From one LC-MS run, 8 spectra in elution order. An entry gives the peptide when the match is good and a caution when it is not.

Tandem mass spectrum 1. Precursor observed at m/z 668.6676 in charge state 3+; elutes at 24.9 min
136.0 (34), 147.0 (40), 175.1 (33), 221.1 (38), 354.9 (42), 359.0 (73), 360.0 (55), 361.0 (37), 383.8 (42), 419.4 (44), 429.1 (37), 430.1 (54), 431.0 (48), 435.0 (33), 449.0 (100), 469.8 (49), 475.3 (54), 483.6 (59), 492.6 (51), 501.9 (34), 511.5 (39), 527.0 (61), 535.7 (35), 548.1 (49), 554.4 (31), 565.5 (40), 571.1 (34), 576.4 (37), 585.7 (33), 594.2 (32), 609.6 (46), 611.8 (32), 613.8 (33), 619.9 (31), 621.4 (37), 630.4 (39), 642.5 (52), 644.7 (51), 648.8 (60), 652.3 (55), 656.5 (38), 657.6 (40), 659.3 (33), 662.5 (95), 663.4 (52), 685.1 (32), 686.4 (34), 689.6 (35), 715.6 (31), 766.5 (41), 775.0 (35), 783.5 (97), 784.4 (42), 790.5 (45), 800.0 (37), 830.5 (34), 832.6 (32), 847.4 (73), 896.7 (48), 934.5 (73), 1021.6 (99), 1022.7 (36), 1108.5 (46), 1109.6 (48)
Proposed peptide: RLGR[Deamidated]QGNLSSSGNQEGSQK (confidence 0.50); else R[Deamidated]LGRQGNLSSSGNQEGSQK (confidence 0.50)
Too few site-determining ions to place the modification firmly.
Species: Homo sapiens
Identified fragments, assuming the first: 147.0 (y1), 419.4 (y4), 790.5 (y7), 847.4 (y8), 934.5 (y9), 1021.6 (y10), 511.5 (y10++), 1108.5 (y11), 783.5 (b7), 449.0 (b8++), 492.6 (b9++), 784.4 (b7 isotope), 1022.7 (y10 isotope)

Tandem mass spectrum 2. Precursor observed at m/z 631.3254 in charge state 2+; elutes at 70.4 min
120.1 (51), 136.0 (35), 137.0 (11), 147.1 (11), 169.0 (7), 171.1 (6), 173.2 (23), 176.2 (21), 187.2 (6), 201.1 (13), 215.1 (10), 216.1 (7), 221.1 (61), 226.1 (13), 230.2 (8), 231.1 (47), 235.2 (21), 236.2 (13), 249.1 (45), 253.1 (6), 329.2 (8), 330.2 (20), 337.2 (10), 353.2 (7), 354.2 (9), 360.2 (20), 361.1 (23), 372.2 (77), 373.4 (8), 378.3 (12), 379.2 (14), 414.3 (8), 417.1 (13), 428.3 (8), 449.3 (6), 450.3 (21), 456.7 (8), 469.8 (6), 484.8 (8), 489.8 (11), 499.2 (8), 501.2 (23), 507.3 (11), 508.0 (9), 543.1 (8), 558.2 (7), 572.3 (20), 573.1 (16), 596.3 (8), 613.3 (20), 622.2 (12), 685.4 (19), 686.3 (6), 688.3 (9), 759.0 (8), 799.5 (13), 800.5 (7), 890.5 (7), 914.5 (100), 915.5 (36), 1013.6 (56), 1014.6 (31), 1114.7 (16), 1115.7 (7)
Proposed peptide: FTVN[Deamidated]NLAEPQK (confidence 0.98)
Species: Homo sapiens
Identified fragments: 147.1 (y1), 372.2 (y3), 501.2 (y4), 572.3 (y5), 685.4 (y6), 799.5 (y7), 914.5 (y8), 1013.6 (y9), 507.3 (y9++), 1114.7 (y10), 249.1 (b2), 890.5 (b8), 354.2 (y3-H2O), 231.1 (b2-H2O), 330.2 (b3-H2O), 221.1 (a2), 622.2 (prec-H2O++), 373.4 (y3 isotope), 686.3 (y6 isotope), 800.5 (y7 isotope), 915.5 (y8 isotope), 1014.6 (y9 isotope)

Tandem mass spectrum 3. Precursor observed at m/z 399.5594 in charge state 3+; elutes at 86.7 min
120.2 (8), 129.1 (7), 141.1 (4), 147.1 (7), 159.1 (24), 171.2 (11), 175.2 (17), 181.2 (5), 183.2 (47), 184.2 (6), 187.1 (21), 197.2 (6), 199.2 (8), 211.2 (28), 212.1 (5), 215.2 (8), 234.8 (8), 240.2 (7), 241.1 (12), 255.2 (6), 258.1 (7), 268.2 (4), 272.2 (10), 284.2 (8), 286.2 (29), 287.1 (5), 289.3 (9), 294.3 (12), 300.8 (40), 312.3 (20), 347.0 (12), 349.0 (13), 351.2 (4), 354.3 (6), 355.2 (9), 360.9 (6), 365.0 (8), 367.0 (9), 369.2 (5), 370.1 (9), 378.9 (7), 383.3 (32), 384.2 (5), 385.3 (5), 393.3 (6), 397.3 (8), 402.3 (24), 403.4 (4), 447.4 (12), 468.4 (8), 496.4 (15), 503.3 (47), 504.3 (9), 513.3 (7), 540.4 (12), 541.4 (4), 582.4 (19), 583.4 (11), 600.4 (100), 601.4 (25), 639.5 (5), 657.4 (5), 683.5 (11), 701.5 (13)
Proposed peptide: N[Deamidated]AVPITPTLNR (confidence 0.98)
Species: Bos taurus
Identified fragments: 175.2 (y1), 289.3 (y2), 402.3 (y3), 503.3 (y4), 600.4 (y5), 300.8 (y5++), 701.5 (y6), 351.2 (y6++), 187.1 (b2), 286.2 (b3), 383.3 (b4), 496.4 (b5), 272.2 (y2-NH3), 582.4 (y5-H2O), 683.5 (y6-H2O), 268.2 (b3-H2O), 159.1 (a2), 258.1 (a3), 355.2 (a4), 384.2 (b4 isotope), 403.4 (y3 isotope), 504.3 (y4 isotope), 601.4 (y5 isotope)

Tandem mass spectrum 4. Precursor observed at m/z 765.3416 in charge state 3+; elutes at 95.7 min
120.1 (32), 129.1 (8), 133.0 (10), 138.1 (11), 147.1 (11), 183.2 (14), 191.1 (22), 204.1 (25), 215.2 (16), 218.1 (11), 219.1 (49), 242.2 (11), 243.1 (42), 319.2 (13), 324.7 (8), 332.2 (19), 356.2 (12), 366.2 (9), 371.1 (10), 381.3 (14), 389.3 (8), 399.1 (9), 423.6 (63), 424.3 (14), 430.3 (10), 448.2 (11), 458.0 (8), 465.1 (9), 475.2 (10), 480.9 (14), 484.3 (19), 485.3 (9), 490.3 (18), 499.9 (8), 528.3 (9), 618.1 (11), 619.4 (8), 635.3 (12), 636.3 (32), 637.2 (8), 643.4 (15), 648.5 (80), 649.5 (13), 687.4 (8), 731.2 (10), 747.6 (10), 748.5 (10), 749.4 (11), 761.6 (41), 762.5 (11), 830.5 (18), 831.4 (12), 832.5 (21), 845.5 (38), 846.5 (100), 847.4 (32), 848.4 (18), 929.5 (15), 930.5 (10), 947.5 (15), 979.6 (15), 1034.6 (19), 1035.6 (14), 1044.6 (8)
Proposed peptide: LELQGC[Carbamidomethyl]EVNGC[Carbamidomethyl]STPLGMEN[Deamidated]GK (confidence 0.99)
Species: Homo sapiens
Identified fragments: 147.1 (y1), 204.1 (y2), 319.2 (y3), 448.2 (y4), 636.3 (y6), 749.4 (y7), 846.5 (y8), 947.5 (y9), 1034.6 (y10), 243.1 (b2), 356.2 (b3), 484.3 (b4), 830.5 (b7), 929.5 (b8), 129.1 (y1-H2O), 619.4 (y6-NH3), 979.6 (b18-H2O++), 215.2 (a2), 637.2 (y6 isotope), 831.4 (b7 isotope), 847.4 (y8 isotope), 1035.6 (y10 isotope)

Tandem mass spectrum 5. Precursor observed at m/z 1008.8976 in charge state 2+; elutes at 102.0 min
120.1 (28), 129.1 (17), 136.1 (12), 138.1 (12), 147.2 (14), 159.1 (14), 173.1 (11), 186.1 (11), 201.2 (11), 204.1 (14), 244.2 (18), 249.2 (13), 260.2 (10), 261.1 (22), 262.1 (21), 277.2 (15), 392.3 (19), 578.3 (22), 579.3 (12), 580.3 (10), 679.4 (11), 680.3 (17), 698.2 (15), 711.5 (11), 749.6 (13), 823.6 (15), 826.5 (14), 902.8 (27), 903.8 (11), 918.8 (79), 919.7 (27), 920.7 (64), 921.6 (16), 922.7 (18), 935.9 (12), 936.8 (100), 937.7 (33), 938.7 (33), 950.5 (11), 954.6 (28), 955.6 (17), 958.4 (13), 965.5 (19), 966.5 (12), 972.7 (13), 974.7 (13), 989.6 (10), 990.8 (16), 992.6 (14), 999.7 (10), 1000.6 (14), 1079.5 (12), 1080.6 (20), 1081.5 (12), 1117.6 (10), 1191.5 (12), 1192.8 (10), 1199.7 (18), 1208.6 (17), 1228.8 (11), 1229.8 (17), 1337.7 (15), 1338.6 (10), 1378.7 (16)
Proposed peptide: FEGN[Deamidated]C[Carbamidomethyl]AEQDGSGWWMNK (confidence 0.75); else FEGNC[Carbamidomethyl]AEQ[Deamidated]DGSGWWMNK (confidence 0.05)
Too few site-determining ions to place the modification firmly.
Species: Homo sapiens
Identified fragments, assuming the first: 147.2 (y1), 261.1 (y2), 392.3 (y3), 578.3 (y4), 965.5 (y8), 1080.6 (y9), 1208.6 (y10), 1337.7 (y11), 277.2 (b2), 680.3 (b6), 129.1 (y1-H2O), 244.2 (y2-NH3), 249.2 (a2), 159.1 (immonium W), 966.5 (y8 isotope), 1081.5 (y9 isotope), 1338.6 (y11 isotope)

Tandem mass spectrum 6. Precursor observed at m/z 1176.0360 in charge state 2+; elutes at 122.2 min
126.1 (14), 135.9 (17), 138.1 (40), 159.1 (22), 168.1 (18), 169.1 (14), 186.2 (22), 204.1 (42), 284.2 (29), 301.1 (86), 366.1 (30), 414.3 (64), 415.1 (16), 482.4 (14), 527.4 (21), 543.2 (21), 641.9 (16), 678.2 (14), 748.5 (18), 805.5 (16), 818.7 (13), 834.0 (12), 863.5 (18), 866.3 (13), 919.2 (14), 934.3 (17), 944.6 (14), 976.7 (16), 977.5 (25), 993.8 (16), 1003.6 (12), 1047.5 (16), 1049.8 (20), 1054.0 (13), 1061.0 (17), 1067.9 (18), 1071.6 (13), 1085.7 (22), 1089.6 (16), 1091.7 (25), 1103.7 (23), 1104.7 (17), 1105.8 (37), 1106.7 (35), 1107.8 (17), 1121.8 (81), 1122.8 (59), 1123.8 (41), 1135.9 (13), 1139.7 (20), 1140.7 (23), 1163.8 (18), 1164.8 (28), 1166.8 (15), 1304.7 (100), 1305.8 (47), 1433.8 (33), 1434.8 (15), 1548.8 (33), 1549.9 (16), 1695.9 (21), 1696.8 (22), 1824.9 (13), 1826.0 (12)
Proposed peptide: WNILEFDEPTENDAQC[Carbamidomethyl]LTR (confidence 0.99)
Species: Homo sapiens
Identified fragments: 748.5 (y6), 863.5 (y7), 977.5 (y8), 1304.7 (y11), 1433.8 (y12), 1548.8 (y13), 1695.9 (y14), 1824.9 (y15), 301.1 (b2), 414.3 (b3), 527.4 (b4), 1047.5 (b8), 1089.6 (y9-NH3), 284.2 (b2-NH3), 415.1 (b3 isotope), 1305.8 (y11 isotope), 1434.8 (y12 isotope), 1549.9 (y13 isotope), 1696.8 (y14 isotope), 1826.0 (y15 isotope)

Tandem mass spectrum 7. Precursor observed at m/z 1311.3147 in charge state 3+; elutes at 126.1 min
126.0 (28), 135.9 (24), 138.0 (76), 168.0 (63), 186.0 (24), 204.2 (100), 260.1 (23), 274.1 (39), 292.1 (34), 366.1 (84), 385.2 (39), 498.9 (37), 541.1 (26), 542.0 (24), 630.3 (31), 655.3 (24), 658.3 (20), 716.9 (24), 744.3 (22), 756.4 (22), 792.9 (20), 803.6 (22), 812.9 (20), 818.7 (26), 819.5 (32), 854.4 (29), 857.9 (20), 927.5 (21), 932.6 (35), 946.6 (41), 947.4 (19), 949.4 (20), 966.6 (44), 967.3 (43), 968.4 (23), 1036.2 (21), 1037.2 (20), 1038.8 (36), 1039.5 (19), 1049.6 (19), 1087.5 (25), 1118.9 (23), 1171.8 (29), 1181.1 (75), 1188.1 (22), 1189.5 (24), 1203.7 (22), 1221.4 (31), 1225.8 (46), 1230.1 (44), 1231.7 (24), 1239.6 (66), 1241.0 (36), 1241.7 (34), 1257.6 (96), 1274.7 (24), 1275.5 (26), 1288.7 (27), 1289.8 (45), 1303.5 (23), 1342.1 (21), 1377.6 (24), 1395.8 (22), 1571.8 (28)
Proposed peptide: GGASEHITTLAYQELPTADLMQEWGDAVQYNPAIIK at M+1 (confidence 0.90)
Species: Homo sapiens
Identified fragments: 260.1 (y2), 655.3 (y6), 818.7 (y7), 946.6 (y8), 1231.7 (y11), 1288.7 (y12), 1181.1 (y21++), 186.0 (b3), 854.4 (b9), 1571.8 (b15), 949.4 (b10-H2O), 135.9 (immonium Y), 947.4 (y8 isotope)

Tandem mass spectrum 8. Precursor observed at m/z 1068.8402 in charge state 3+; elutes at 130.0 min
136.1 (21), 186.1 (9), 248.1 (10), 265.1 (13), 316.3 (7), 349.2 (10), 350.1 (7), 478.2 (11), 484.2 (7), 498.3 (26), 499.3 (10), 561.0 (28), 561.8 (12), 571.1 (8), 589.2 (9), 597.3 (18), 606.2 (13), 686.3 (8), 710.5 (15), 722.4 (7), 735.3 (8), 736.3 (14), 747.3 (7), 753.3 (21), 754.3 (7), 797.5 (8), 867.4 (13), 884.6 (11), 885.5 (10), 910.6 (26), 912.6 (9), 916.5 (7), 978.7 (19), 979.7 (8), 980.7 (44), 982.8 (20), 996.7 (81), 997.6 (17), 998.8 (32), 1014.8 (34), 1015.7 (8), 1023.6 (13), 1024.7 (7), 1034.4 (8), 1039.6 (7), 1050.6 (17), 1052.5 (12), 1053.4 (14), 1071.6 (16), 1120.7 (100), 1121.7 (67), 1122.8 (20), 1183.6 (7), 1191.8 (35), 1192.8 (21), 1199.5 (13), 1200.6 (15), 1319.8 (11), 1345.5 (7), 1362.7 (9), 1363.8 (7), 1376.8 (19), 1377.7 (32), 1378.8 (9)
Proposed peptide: EYANQFMWEYSTNYGQAPLSLLVSYTK at M+1 (confidence 0.90)
Species: Homo sapiens
Identified fragments: 248.1 (y2), 498.3 (y4), 597.3 (y5), 710.5 (y6), 910.6 (y8), 1023.6 (y9), 1120.7 (y10), 561.0 (y10++), 1191.8 (y11), 1319.8 (y12), 1376.8 (y13), 478.2 (b4), 606.2 (b5), 753.3 (b6), 1199.5 (b9), 1362.7 (b10), 912.6 (y17-H2O++), 589.2 (b5-NH3), 735.3 (b6-H2O), 736.3 (b6-NH3), 867.4 (b7-NH3), 1052.5 (b8-H2O), 1053.4 (b8-NH3), 1345.5 (b10-NH3), 265.1 (a2), 136.1 (immonium Y), 499.3 (y4 isotope), 754.3 (b6 isotope), 1024.7 (y9 isotope), 1121.7 (y10 isotope), 1192.8 (y11 isotope)

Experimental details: Biological source: Homo sapiens. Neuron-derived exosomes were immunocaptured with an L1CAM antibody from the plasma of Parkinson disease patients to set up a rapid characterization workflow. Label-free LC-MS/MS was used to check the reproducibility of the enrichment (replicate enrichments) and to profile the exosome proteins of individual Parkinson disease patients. Recorded for this sample: material: neuron-derived exosomes from blood plasma; extract: L1CAM immunocapture, S-trap tryptic digest. Proteins were digested with trypsin. Spectra were recorded on Orbitrap Fusion using HCD fragmentation. Fragment m/z values are accurate only to about 0.5.